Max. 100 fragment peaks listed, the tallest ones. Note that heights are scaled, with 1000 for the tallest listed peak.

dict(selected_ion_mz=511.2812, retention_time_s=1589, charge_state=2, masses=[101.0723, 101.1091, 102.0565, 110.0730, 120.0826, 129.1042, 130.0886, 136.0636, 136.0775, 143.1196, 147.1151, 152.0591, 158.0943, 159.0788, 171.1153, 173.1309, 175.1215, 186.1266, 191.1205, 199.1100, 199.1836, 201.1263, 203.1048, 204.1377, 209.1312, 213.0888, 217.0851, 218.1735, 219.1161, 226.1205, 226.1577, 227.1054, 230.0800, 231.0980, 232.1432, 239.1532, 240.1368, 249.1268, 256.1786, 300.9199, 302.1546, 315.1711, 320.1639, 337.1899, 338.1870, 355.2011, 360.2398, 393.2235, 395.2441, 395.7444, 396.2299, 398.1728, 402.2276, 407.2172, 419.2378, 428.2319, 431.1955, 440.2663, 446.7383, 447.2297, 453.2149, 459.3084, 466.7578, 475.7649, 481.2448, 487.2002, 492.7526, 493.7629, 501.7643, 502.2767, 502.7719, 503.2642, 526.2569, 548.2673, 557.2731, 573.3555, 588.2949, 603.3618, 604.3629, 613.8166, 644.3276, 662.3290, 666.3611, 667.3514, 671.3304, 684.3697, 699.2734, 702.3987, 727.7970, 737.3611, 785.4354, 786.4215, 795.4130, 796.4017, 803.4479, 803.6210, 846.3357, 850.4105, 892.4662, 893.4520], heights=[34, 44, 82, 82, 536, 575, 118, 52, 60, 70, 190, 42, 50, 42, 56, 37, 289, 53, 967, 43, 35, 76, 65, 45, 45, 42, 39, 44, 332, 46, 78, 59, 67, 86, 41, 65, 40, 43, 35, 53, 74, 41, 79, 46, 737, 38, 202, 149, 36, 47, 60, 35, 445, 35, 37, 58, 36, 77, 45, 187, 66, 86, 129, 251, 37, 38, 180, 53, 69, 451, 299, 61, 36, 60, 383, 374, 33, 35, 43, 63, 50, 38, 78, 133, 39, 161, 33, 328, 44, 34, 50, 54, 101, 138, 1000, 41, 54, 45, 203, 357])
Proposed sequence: AFTENVGKR (almost certain, 99%)
PTMs: none; Chemical formula: C44H72N14O14; Calculated monoisotopic mass: 1020.5352 Da; Mass error: +12.3 ppm; Explained intensity: 50%; Bond coverage: 7 of 8; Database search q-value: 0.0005; Observed mass: 1020.548 Da
Matched peaks: 803.4479 [y7]; 191.1205 [a2]; 120.0826 [F immonium]; 502.2767 [parent-H2O^2]; 402.2276 [y7^2]; 573.3555 [y5]; 219.1161 [b2]; 702.3987 [y6]; 502.7719 [parent-NH3^2]; 175.1215 [y1]; 475.7649 [y8^2]; 360.2398 [y3]; 393.2235 [y7-H2O^2]; 466.7578 [y8-H2O^2]; 459.3084 [y4]; 102.0565 [E immonium]; 320.1639 [b3]; 302.1546 [b3-H2O]; 786.4215 [y7-NH3]; 186.1266 [GK internal]; 158.0943 [y1-NH3]; 785.4354 [y7-H2O]; 101.1091 [K immonium]; 249.1268 [FT internal]; 662.3290 [b6]; 431.1955 [b4-H2O]
Probable second peptide in the scan: KPETINYR, charge 2, m/z 510.79; its peaks: 226.1577 [b2]; 338.1870 [y2]; 355.2011 [b3]; 666.3611 [y5]; 795.4130 [y6]; 892.4662 [y7]

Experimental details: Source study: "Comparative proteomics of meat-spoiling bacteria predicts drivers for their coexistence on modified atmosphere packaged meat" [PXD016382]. Sample details: material: bacterial cells; medium: meat simulation medium; time: exponential growth phase. For digestion, trypsin was used. Measured on Q Exactive HF-X (HCD).